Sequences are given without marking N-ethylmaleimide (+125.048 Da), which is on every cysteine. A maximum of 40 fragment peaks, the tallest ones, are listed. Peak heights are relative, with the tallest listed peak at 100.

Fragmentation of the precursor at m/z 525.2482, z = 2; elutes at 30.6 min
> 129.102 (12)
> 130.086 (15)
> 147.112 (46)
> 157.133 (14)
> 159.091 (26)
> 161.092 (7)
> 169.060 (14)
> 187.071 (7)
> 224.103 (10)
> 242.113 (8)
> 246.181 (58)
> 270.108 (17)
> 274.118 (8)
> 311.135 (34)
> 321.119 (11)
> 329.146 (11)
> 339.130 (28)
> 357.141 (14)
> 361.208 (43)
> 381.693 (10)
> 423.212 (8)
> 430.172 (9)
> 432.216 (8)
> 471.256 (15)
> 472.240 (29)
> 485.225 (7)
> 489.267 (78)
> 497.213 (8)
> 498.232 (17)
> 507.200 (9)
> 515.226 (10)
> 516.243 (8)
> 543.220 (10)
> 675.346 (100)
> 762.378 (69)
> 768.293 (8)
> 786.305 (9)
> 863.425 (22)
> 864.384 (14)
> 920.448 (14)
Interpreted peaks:
y1: 147.11
y2: 246.18
y3: 361.21
y4: 489.27
y5: 675.35
y6: 762.38
y6++: 381.69
y7: 863.43
y7++: 432.22
y8: 920.45
b2: 187.07
y1-H2O: 129.10
y1-NH3: 130.09
y4-H2O: 471.26
y4-NH3: 472.24
y7-H2O++: 423.21
b2-H2O: 169.06
b3-H2O: 270.11
b4-H2O: 357.14
b5-H2O: 543.22
b7-H2O: 786.31
precursor-H2O++: 516.24
internal SW: 274.12
internal WQD: 430.17
immonium W: 159.09
Proposed peptides:
1. EGTSWQDVK: 99%
Theoretical neutral mass: 1048.4825 Da | Mass error: -0.7 ppm | Intensity explained: 77% | Bonds covered: 8 of 8

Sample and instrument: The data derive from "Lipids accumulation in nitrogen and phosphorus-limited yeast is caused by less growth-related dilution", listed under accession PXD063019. Species in the dataset: Yarrowia lipolytica and Rhodotorula toruloides. Sample details: strain: IFO0880; material: cells; method: label-free data-dependent acquisition, Orbitrap Fusion Lumos. Proteolytic enzyme: trypsin. Fragmentation type: HCD.